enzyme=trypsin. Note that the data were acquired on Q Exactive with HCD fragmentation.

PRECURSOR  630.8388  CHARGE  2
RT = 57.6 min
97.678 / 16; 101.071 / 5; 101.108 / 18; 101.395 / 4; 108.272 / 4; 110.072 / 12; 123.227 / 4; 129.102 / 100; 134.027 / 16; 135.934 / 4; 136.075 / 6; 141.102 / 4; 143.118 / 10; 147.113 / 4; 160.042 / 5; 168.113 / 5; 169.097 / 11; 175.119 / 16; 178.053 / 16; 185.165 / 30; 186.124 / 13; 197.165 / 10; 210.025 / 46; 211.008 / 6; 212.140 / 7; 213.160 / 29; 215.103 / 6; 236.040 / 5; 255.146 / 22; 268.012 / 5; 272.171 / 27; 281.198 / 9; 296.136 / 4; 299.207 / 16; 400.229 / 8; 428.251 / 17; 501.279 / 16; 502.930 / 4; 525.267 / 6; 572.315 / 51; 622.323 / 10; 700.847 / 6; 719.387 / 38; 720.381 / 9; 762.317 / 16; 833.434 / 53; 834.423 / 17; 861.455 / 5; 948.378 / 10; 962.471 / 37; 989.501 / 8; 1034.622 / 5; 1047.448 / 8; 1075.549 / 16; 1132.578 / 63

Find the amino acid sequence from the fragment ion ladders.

For precursor m/z 630.8388 and charge 2+: neutral mass 1259.663 Da.

Starting from water plus a proton (19.018), the y series reads from the C-terminus:
y1 175.119: +156.101 = R
y2 272.171: +97.052 = P
y3 400.229: +128.058 = Q
y4 501.279: +101.050 = T
y5 572.315: +71.036 = A
y6 719.387: +147.072 = F
y7 833.434: +114.047 = N
y8 962.471: +129.037 = E
y9 1075.549: +113.078 = L/I
y10 1132.578: +57.029 = G
Between the last y ion and the whole peptide (MH+): 128.09 = K

b ladder (N-terminus first), start = proton (1.007):
b2 186.124: +185.117 = possibly G + K (order not shown)
b3 299.207: +113.083 = L/I
b4 428.251: +129.044 = E
b 861.455: +433.204 = an unread stretch
b 989.501: +128.046 = Q
What remains between the final b ion and the whole peptide (MH+, less water)? 253.16 = possibly P + R (order not shown)

Matched peptide: KGLENFATQPR. Calculated mass: 1259.662 Da. These steps cannot tell L from I.

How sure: high, 99%
Assignments: {"101.071": "Q immonium", "101.108": "a1+", "168.113": "b2-H2O+", "169.097": "b2-NH3+", "175.119": "y1+", "186.124": "b2+", "255.146": "y2-NH3+", "272.171": "y2+", "281.198": "b3-H2O+", "299.207": "b3+", "400.229": "y3+", "428.251": "b4+", "501.279": "y4+", "525.267": "b5-NH3+", "572.315": "y5+", "622.323": "precursor-NH3++", "719.387": "y6+", "833.434": "y7+", "861.455": "b8+", "962.471": "y8+", "989.501": "b9+", "1075.549": "y9+", "1132.578": "y10+"}